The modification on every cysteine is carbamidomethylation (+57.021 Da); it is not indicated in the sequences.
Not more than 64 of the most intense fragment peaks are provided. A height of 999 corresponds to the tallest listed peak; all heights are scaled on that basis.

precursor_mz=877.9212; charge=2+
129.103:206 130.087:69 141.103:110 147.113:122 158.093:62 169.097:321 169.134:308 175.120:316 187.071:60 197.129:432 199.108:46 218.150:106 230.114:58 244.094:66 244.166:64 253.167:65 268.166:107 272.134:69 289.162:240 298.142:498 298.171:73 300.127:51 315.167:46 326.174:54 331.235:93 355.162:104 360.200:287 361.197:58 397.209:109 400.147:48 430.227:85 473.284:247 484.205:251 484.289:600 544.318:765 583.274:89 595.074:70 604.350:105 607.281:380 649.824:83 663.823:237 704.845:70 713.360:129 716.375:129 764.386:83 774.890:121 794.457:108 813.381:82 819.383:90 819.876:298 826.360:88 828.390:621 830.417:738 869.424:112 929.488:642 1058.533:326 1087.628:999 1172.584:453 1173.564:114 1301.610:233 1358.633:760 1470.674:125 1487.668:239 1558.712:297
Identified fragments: 175.120: y1 +R; 289.162: y2 +N; 360.200: y3 +A; 473.284: y4 +L; 716.375: y6 +NE; 830.417: y7 +N; 929.488: y8 +V; 1058.533: y9 +E; 1301.610: y11 +EN; 1358.633: y12 +G; 1487.668: y13 +E; 1558.712: y14 +A; 828.390: y15^2+ +P; 197.129: b2 +VP; 268.166: b3 +A; 397.209: b4 +E; 583.274: b6 +GE; 826.360: b8 +NE; 158.093: y1-NH3; 272.134: y2-NH3; 813.381: y7-NH3; 819.383: y15-H2O^2+; 819.876: y15-NH3^2+; 169.134: a2; 141.103: internal-PA-CO; 169.097: internal-PA; 187.071: internal-EG; 244.094: internal-EN; 298.142: internal-PAE; 355.162: internal-PAEG; 484.205: internal-PAEGE
ID: VPAEGENEVNNELANR (0.99)
Chemical formula: C71H115N23O29 | Calculated mass: 1753.8231 Da | Error: +2.7 ppm | Bonds covered: 14 of 15 | Species: Homo sapiens

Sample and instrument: Organism(s): Homo sapiens. Experimental condition: material: colon mucosa biopsy; clinical group: rheumatoid arthritis, gastrointestinal healthy; method: label-free LC-MS/MS, Q Exactive Plus, positive DDA. Fragmentation = HCD.